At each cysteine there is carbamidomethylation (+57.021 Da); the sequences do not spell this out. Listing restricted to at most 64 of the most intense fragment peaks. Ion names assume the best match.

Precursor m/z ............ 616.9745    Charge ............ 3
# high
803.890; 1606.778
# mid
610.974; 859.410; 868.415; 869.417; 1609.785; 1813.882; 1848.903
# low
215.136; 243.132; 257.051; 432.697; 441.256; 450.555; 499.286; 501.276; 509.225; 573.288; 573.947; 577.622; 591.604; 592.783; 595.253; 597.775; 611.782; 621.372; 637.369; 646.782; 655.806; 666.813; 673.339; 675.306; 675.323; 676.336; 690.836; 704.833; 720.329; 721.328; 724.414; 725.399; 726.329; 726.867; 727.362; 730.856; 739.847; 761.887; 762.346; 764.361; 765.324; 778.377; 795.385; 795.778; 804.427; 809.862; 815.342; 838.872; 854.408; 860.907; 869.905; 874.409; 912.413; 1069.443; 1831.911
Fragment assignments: no ion series assigned
Match: no confident match

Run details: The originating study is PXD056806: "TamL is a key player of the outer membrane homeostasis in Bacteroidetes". Organism: Flavobacterium johnsoniae. Sample conditions: medium: CYE medium. Protease: trypsin. What were the spectra measured on? timsTOF Pro.